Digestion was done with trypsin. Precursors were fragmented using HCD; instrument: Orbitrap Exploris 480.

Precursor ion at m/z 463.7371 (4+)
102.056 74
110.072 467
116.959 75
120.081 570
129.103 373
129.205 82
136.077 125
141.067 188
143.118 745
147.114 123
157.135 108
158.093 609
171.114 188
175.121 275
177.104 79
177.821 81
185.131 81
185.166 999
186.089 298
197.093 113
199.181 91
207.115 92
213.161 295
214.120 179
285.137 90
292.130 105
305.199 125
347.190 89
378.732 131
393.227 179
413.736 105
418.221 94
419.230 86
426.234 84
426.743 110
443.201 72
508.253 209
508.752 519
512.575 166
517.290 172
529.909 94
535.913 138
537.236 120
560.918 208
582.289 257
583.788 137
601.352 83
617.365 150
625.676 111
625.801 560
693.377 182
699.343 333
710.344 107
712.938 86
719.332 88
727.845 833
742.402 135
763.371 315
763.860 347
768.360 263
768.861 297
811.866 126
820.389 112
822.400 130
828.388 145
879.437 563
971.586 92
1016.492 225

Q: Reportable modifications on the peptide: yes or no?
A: No.

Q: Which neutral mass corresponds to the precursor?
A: It comes to 1850.919 Da, via (m/z − 1.00728) × 4.

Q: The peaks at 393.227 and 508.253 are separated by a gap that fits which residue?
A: Subtraction gives 115.026, which matches the residue mass of aspartate (D) (115.027).

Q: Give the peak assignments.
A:
175.121  y1+
393.227  y3+
508.253  y4+
693.377  y6+
347.190  y6++
879.437  y8+
1016.492  y9+
508.752  y9++
582.289  y10++
625.801  y11++
699.343  y12++
727.845  y13++
763.371  y14++
820.389  y15++
213.161  b2+
158.093  y1-NH3+
719.332  y13-NH3++
811.866  y15-NH3++
185.166  a2+
186.089  int. NA
214.120  int. VN
285.137  int. FH
292.130  int. GFS
102.056  immonium E
110.072  immonium H
120.081  immonium F

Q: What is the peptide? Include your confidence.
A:
1. IVNAGFSFHGEGKDFAR (confident, 99%)

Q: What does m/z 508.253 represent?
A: The peak at m/z 508.253 is assigned to y4+, which represents the last 4 residues (DFAR), charge 1+.

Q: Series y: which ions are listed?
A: y1, y3, y4, y6, y8, y9, y10, y11, y12, y13, y14 and y15.

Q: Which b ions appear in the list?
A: b2.

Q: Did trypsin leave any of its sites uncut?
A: The chain stayed uncut after K13, which makes 1.